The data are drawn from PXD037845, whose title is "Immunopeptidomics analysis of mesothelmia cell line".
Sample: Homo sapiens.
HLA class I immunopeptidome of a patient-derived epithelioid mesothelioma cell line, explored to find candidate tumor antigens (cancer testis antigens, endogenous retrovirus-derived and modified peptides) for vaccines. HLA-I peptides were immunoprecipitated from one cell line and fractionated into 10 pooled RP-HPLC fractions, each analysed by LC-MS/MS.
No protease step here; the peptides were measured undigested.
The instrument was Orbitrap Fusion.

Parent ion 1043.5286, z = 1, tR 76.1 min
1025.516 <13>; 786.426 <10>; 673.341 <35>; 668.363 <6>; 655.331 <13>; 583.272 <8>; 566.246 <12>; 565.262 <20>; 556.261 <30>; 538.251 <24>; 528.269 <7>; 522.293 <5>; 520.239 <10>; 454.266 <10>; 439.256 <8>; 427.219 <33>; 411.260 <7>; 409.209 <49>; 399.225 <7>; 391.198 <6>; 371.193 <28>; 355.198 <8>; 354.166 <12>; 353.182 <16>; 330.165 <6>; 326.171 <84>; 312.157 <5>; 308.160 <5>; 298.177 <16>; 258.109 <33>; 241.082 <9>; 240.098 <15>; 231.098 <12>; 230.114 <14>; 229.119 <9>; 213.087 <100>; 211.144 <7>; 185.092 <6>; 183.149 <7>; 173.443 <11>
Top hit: QELPDLTEV (highly likely)
Chemical formula: C45H74N10O18; Source protein: Centrosome-associated protein ALMS1 (ALMS1, Q8TCU4); Location: 1863-1871; Species: Homo sapiens; Precursor neutral mass: 1042.521 Da
Peak assignments:
1025.516 <13> [prec-H2O]; 786.426 <10> [y7]; 673.341 <35> [y6]; 668.363 <6> [?]; 655.331 <13> [y6-H2O]; 583.272 <8> [b5]; 566.246 <12> [b5-NH3]; 565.262 <20> [b5-H2O]; 556.261 <30> [internal PDLTE]; 538.251 <24> [?]; 528.269 <7> [?]; 522.293 <5> [?]; 520.239 <10> [?]; 454.266 <10> [?]; 439.256 <8> [internal LPDL]; 427.219 <33> [internal PDLT]; 411.260 <7> [?]; 409.209 <49> [?]; 399.225 <7> [?]; 391.198 <6> [?]; 371.193 <28> [b3]; 355.198 <8> [?]; 354.166 <12> [?]; 353.182 <16> [?]; 330.165 <6> [y3-H2O]; 326.171 <84> [internal LPD]; 312.157 <5> [?]; 308.160 <5> [?]; 298.177 <16> [?]; 258.109 <33> [b2]; 241.082 <9> [?]; 240.098 <15> [?]; 231.098 <12> [?]; 230.114 <14> [a2]; 229.119 <9> [y2-H2O]; 213.087 <100> [?]; 211.144 <7> [?]; 185.092 <6> [?]; 183.149 <7> [?]; 173.443 <11> [?]